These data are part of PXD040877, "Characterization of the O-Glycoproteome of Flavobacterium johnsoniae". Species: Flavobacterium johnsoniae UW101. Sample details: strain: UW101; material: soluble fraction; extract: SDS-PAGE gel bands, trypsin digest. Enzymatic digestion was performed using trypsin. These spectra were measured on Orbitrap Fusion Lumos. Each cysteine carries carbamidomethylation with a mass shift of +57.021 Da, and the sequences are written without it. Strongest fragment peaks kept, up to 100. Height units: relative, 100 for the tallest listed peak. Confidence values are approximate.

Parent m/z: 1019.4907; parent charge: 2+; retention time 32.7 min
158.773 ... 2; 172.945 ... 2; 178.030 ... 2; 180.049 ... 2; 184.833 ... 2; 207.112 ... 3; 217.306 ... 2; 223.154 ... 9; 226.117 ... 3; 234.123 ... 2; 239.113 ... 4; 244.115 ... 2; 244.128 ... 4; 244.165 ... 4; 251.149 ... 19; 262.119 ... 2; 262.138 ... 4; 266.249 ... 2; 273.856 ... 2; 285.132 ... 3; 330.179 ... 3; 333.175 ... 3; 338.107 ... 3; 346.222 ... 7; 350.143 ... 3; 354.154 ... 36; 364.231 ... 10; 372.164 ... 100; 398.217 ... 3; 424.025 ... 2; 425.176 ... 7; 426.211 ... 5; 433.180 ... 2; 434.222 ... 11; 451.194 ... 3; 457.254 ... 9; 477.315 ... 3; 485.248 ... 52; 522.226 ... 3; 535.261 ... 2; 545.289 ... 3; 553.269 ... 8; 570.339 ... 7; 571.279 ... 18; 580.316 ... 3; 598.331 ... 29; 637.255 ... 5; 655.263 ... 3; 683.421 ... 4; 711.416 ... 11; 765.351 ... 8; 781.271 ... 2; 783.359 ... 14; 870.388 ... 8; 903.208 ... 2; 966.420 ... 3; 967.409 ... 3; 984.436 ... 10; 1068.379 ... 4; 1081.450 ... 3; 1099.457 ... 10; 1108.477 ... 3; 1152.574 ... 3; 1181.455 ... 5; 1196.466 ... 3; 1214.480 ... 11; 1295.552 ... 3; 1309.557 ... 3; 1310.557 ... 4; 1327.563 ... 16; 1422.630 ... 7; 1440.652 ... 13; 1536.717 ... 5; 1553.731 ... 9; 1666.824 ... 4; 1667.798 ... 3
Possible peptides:
#1 SFHLLIIDDNSPDHTADK, 99%
Molecular formula: C89H136N24O31
Matched intensity: 86%
Bond coverage: 13 of 17
Source protein: Candidate GDP-Man: lipid-phosphate beta-mannosyltransferase Glycosyltransferase family 2 (Fjoh_0554, A5FMI5)
Location: 30-47
Residues whose order the peaks leave open: S1-H3, P12-D13, D17-K18
Ions assigned: y2 +DK (262.138), y3 +A (333.175), y4 +T (434.222), y5 +H (571.279), y7 +PD (783.359), y8 +S (870.388), y9 +N (984.436), y10 +D (1099.457), y11 +D (1214.480), y12 +I (1327.563), y13 +I (1440.652), y14 +L (1553.731), y15 +L (1666.824), b3 +SFH (372.164), b4 +L (485.248), b5 +L (598.331), b6 +I (711.416), y2-H2O (244.128), y5-H2O (553.269), y7-H2O (765.351), y9-H2O (966.420), y9-NH3 (967.409), y10-H2O (1081.450), y11-H2O (1196.466), y12-H2O (1309.557), y13-H2O (1422.630), y14-NH3 (1536.717), b3-H2O (354.154), b5-H2O (580.316), a2 (207.112), a4 (457.254), a5 (570.339), a6 (683.421), internal HL-CO (223.154), internal HT (239.113), internal HL (251.149), internal FH (285.132), internal PDH (350.143), internal HLL (364.231), internal FHL (398.217), internal DHTA (425.176), internal PDHT (451.194), internal HLLI (477.315), internal PDHTA (522.226), internal PDHTAD (637.255), y12-H2O isotope (1310.557)